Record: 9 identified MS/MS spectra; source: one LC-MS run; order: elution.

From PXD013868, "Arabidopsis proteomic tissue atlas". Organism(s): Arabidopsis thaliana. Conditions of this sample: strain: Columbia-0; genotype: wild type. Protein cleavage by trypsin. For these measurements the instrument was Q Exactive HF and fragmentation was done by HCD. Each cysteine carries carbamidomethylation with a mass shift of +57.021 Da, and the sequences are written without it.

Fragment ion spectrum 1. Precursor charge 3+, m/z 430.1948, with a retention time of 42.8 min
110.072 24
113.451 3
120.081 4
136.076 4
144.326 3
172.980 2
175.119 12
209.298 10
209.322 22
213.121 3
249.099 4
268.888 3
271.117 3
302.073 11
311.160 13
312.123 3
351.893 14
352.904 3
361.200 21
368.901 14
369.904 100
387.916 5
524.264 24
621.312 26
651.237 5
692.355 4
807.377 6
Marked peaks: y1 +R at 175.119, y2 +W at 361.200, y3 +Y at 524.264, y4 +P at 621.312, y4++ at 311.160, y5 +A at 692.355, y6 +D at 807.377, b6-NH3 at 651.237, imm H at 110.072, imm Y at 136.076
Match: NTEHDAPYWR (99%)
Elemental formula: C57H77N17O18
Monoisotopic mass: 1287.5632 Da
Cleavages seen: 6 of 9

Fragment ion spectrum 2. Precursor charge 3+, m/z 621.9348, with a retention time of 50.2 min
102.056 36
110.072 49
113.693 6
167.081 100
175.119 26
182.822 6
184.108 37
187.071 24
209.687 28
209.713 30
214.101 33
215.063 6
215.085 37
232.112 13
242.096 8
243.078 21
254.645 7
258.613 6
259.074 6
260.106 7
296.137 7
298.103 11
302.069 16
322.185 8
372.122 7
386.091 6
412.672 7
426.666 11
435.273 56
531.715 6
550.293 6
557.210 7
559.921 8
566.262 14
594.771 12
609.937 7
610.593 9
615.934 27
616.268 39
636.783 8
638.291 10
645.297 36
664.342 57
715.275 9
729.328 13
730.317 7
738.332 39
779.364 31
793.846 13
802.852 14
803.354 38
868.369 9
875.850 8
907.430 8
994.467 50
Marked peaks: y1 +R at 175.119, y2 +F at 322.185, y3 +L at 435.273, y4 +D at 550.293, y6 +GG at 664.342, y7 +D at 779.364, y8 +Q at 907.430, y9 +S at 994.467, y10++ +H at 566.262, y11++ +G at 594.771, y12++ +T at 645.297, y14++ +GE at 738.332, y15++ +E at 802.852, y16++ +M at 868.369, b2 +QM at 260.106, b14++ at 715.275, y12-NH3++ at 636.783, y14-H2O++ at 729.328, y15-H2O++ at 793.846, b2-H2O at 242.096, b2-NH3 at 243.078, b3-NH3 at 372.122, b5-H2O at 557.210, b8-H2O++ at 426.666, a2 at 232.112, prec-H2O+++ at 615.934, prec-NH3+++ at 616.268, int(EG) at 187.071, int(TGH) at 296.137, imm E at 102.056, imm H at 110.072
Match: QMEGETGHSQDGGDLFR (99%)
Elemental formula: C75H114N24O30S
Monoisotopic mass: 1862.7853 Da
Cleavages seen: 14 of 16

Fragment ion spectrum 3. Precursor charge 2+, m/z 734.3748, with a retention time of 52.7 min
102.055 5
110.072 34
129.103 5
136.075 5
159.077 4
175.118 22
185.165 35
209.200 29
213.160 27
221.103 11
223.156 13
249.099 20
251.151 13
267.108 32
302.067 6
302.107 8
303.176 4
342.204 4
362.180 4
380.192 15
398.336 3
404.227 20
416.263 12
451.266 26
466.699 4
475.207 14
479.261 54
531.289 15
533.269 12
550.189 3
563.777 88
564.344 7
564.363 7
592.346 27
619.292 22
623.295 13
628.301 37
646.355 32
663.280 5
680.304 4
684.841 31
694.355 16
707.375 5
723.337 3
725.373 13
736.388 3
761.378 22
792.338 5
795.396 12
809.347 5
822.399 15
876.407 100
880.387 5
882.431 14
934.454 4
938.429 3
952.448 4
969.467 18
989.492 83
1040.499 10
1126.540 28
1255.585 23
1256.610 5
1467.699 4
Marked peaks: y1 +R at 175.118, y2 +Q at 303.176, y3 +T at 404.227, y4 +E at 533.269, y5 +I at 646.355, y6 +D at 761.378, y7 +D at 876.407, y8 +I at 989.492, y9 +H at 1126.540, y9++ at 563.777, y10 +E at 1255.585, y10++ at 628.301, y11++ +L at 684.841, b2 +VL at 213.160, b3 +E at 342.204, b4 +H at 479.261, b5 +I at 592.346, b6 +D at 707.375, b7 +D at 822.399, y10-H2O++ at 619.292, a2 at 185.165, a4 at 451.266, prec-H2O++ at 725.373, int(HI-CO) at 223.156, int(EH-H2O) at 249.099, int(HI) at 251.151, int(EH) at 267.108, int(LEH-H2O) at 362.180, int(LEH) at 380.192, imm E at 102.055, imm H at 110.072
Match: VLEHIDDIETQR (99%)
Elemental formula: C62H102N18O23
Monoisotopic mass: 1466.7365 Da
Cleavages seen: 11 of 11

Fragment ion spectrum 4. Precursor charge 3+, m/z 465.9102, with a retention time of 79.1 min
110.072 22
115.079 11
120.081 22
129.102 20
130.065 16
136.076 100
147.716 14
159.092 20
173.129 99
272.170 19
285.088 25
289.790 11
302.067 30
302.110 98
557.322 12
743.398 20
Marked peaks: y2 +PR at 272.170, y4 +WV at 557.322, y5 +W at 743.398, a2 at 173.129, imm H at 110.072, imm W at 159.092
Match: SLVSHEWWVPR (90%)
Elemental formula: C66H94N18O16
Monoisotopic mass: 1394.7095 Da
Cleavages seen: 3 of 10

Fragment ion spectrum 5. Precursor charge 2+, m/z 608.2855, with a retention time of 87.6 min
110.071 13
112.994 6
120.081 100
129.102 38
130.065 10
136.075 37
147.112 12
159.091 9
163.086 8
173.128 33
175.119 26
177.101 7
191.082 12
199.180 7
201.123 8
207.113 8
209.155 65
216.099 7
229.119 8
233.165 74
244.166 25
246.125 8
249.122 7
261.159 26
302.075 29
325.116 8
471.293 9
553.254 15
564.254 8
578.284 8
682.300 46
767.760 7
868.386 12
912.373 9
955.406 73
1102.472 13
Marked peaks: y1 +R at 175.119, y4 +FCA at 553.254, y5 +E at 682.300, y7 +SW at 955.406, y8 +F at 1102.472, b2 +IF at 261.159, a2 at 233.165, imm F at 120.081, imm W at 159.091
Match: IFSWEFCAR (99%)
Elemental formula: C57H78N14O14S
Monoisotopic mass: 1214.5543 Da
Cleavages seen: 5 of 8

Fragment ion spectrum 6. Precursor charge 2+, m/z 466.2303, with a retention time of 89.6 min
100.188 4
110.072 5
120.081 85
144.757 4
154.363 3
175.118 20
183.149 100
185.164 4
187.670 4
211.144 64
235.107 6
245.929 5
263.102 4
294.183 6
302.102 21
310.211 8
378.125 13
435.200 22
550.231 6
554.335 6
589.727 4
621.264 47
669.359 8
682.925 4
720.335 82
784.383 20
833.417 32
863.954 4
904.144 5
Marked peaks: y2 +FK at 294.183, y4 +FL at 554.335, y5 +D at 669.359, y6 +D at 784.383, b2 +FD at 263.102, b3 +D at 378.125, a2 at 235.107, imm F at 120.081
Match: FDDFLFK (98%)
Elemental formula: C47H62N8O12
Monoisotopic mass: 930.4487 Da
Cleavages seen: 4 of 6

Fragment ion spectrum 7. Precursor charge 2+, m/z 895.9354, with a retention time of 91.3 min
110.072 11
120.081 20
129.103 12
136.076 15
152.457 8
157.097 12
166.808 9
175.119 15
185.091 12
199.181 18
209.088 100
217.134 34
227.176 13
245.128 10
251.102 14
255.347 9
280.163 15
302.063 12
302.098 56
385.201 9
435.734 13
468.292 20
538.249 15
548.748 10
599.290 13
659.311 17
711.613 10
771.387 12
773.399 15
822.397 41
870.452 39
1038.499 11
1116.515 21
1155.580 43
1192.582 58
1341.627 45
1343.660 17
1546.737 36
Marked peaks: y1 +R at 175.119, y10 at 1192.582, y13 +PEQ at 1546.737, y14++ +P at 822.397, b2 +FP at 245.128, a2 at 217.134, imm F at 120.081
Match: FPPEQPTTDDLDFIR (90%)
Elemental formula: C81H119N19O27
Monoisotopic mass: 1789.8523 Da
Cleavages seen: 4 of 14

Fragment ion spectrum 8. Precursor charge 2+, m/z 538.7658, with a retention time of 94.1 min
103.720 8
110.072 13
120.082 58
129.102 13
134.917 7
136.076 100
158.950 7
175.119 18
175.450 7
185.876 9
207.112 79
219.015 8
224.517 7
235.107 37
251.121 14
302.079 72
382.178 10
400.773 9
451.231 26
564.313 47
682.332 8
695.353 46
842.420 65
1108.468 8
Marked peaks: y1 +R at 175.119, y3 +FE at 451.231, y4 +I at 564.313, y5 +M at 695.353, y6 +F at 842.420, b2 +AY at 235.107, b3 +F at 382.178, a2 at 207.112, imm F at 120.082, imm Y at 136.076
Match: AYFMIFER (99%)
Elemental formula: C52H73N11O12S
Monoisotopic mass: 1075.5161 Da
Cleavages seen: 5 of 7

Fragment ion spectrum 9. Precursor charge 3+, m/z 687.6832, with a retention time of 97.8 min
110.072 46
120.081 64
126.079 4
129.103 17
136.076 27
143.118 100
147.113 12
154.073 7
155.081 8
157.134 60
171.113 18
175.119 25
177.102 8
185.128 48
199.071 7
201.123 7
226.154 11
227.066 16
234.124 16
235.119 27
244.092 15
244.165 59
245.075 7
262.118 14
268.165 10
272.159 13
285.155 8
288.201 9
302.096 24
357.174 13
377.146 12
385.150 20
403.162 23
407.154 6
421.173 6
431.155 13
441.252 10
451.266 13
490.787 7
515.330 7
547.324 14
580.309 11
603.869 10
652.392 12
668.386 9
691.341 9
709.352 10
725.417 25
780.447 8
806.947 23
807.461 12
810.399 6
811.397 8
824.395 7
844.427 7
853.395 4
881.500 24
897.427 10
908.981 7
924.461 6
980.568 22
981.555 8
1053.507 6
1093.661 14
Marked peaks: y1 +R at 175.119, y2 +L at 288.201, y4 +NI at 515.330, y5 +H at 652.392, y6 +Q at 780.447, y7 +T at 881.500, y7++ at 441.252, y8 +V at 980.568, y8++ at 490.787, y9 +L at 1093.661, y9++ at 547.324, y10++ +L at 603.869, y11++ +E at 668.386, y12++ +N at 725.417, y13++ +Y at 806.947, y15++ +GF at 908.981, b2 +ED at 245.075, b3 +G at 302.096, b2-H2O at 227.066, b4-H2O at 431.155, int(NEL) at 357.174, int(YNE) at 407.154, imm H at 110.072, imm F at 120.081, imm Y at 136.076
Match: EDGFYNELLVTQHNILR (99%)
Elemental formula: C92H141N25O29
Monoisotopic mass: 2060.0327 Da
Cleavages seen: 14 of 16